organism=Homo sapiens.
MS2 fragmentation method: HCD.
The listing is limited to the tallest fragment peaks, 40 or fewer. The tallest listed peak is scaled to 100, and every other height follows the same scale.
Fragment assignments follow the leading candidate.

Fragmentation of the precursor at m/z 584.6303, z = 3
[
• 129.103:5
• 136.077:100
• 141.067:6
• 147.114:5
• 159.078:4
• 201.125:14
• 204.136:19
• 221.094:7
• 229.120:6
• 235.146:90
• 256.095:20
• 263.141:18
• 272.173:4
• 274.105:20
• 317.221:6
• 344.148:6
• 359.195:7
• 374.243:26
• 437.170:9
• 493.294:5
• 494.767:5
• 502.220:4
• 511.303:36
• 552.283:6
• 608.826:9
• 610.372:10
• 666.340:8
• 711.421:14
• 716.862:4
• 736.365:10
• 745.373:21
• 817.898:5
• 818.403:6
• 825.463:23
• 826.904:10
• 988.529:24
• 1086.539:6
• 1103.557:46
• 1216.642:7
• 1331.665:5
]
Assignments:
ion	m/z
y1-18	129.103
imm Y	136.077
int. GT-18	141.067
y1	147.114
int. GT	159.078
int. TV	201.125
y2	204.136
int. YG	221.094
int. DI	229.120
a2	235.146
int. GTD-18	256.095
b2	263.141
int. GTD	274.105
y3	317.221
int. DID	344.148
y4	374.243
int. YGTD	437.170
y9^2+	494.767
y5	511.303
y10^2+	552.283
y11^2+	608.826
y6	610.372
y12^2+	666.340
y7	711.421
y13^2+	716.862
y14-18^2+	736.365
y14^2+	745.373
y15-18^2+	817.898
y15-18^2+ isotope	818.403
y8	825.463
y15^2+	826.904
y9	988.529
y10-17	1086.539
y10	1103.557
y11	1216.642
y12	1331.665
Putative IDs:
1. VYGTDIDYNTVHGLGK (99%)
Modified residues: none
Chemical formula: C78H118N20O26
Mass error: +9.4 ppm
Cleavages seen: 15 of 15
From protein: tRNA (guanine(10)-N(2))-methyltransferase TRMT11 (TRMT11, Q7Z4G4)
Order not fixed by the main ion series: none